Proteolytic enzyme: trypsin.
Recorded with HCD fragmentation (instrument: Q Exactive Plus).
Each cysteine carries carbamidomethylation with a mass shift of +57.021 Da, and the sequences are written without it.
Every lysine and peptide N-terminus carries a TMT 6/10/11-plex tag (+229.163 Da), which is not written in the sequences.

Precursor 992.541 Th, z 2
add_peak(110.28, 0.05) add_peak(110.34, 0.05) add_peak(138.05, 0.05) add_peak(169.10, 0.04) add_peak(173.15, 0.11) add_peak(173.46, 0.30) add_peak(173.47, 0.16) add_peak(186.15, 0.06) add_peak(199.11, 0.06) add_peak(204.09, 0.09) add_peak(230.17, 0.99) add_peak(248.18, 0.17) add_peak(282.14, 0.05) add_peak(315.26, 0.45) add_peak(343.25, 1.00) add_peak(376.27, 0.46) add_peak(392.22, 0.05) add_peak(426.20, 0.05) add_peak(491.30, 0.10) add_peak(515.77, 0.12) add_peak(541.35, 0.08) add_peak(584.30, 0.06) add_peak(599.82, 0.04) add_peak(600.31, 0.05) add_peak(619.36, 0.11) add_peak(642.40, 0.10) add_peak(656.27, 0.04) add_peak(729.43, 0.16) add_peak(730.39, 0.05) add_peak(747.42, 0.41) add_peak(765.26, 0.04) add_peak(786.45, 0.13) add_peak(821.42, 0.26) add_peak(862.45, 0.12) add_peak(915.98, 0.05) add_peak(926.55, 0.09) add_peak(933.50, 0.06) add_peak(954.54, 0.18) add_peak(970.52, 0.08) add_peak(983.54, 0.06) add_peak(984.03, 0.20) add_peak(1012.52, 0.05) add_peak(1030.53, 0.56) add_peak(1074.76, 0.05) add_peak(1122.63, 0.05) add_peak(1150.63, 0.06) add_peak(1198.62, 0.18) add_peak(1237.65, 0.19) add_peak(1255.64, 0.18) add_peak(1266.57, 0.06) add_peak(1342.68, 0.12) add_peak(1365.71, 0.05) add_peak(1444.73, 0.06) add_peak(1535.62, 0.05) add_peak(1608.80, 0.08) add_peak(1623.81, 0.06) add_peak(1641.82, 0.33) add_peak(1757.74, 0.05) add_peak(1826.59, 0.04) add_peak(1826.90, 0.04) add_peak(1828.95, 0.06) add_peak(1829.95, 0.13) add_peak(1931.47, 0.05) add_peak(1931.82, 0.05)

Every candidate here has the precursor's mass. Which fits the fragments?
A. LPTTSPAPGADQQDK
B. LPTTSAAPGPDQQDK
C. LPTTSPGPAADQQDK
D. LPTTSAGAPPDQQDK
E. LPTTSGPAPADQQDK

LPTTSGPAPADQQDK, choice E. Matched b and y ions: 18 for A, 17 for B, 18 for C, 17 for D and 23 for E.

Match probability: 99%
Peak labels: 169.10 [internal PA] | 199.11 [internal PT] | 230.17 [cleaved tag] | 315.26 [a1] | 343.25 [b1] | 376.27 [y1] | 491.30 [y2] | 515.77 [y7 2+] | 541.35 [b3] | 599.82 [y9 2+] | 619.36 [y3] | 642.40 [b4] | 729.43 [b5] | 730.39 [y4-NH3] | 747.42 [y4] | 786.45 [b6] | 821.42 [y14 2+] | 862.45 [y5] | 926.55 [a8] | 954.54 [b8] | 983.54 [precursor-H2O 2+] | 984.03 [precursor-NH3 2+] | 1012.52 [y7-H2O] | 1030.53 [y7] | 1122.63 [b10] | 1198.62 [y9] | 1237.65 [b11] | 1255.64 [y10] | 1342.68 [y11] | 1365.71 [b12] | 1608.80 [b14] | 1623.81 [y14-H2O] | 1641.82 [y14]